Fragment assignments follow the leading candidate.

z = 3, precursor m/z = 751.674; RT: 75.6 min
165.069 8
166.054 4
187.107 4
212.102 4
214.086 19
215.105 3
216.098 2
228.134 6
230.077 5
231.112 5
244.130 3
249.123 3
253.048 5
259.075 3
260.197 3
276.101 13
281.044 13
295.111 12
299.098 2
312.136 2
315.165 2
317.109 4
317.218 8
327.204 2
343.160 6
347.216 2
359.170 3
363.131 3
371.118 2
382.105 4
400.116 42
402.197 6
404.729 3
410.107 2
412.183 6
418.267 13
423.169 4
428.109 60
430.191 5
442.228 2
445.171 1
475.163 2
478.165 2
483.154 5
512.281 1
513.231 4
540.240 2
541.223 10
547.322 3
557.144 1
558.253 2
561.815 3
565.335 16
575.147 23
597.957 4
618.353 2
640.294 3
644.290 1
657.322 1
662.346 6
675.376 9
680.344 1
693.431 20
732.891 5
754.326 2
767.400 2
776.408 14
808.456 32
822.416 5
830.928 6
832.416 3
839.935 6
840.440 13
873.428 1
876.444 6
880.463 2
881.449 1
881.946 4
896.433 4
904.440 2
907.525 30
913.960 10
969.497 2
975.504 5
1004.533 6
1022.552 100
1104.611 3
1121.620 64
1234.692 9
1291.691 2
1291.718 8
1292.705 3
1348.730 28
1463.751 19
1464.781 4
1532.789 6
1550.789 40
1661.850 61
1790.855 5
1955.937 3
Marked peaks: y2 = 260.197, y3 = 317.218, y4 = 418.267, y5 = 565.335, y6 = 693.431, y6^2 = 347.216, y7 = 808.456, y7^2 = 404.729, y8 = 907.525, y9 = 1022.552, y10 = 1121.620, y11 = 1234.692, y12 = 1291.718, y13 = 1348.730, y14 = 1463.751, y15 = 1550.789, y16^2 = 839.935, b2 = 281.044, b3 = 428.109, b4 = 575.147, y5-18 = 547.322, y9-18 = 1004.533, y15-18 = 1532.789, y15-17^2 = 767.400, y16-17 = 1661.850, y16-18^2 = 830.928, y17-18^2 = 904.440, y18-17 = 1955.937, b3-18 = 410.107, b4-18 = 557.144, a2 = 253.048, a3 = 400.116, int(QS) = 216.098, int(GGL) = 228.134, int(DGG) = 230.077, int(FT-18) = 231.112, int(DK) = 244.130, int(FT) = 249.123, int(M[+15.9949]Q) = 276.101, int(FM[+15.9949]) = 295.111, int(SDGG) = 317.109, int(GGLV) = 327.204, int(DGGL) = 343.160, int(M[+15.9949]QS) = 363.131, int(FM[+15.9949]Q) = 423.169
Possible identities:
  C[+47.9847]EFM[+15.9949]QSDGGLVDVDKFTGLK: fairly confident, 85%
Calculated monoisotopic mass: 2251.9977 Da
Matched intensity: 75%
Bond coverage: 17 of 19
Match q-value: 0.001
Measured neutral mass: 2252.000 Da
Residues the ladder does not order: C1-E2, L19-K20

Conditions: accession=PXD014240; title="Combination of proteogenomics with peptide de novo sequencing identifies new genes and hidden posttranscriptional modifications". In terms of species, the sample is from Sordaria macrospora. Recorded for this sample: strain: R19027 (wild type); genotype: wild type; genome: PRJNA391581; material: mycelium; time: 7 days; medium: BMM liquid medium; method: trypsin digestion, pH 8. Proteins were proteolysed with trypsin.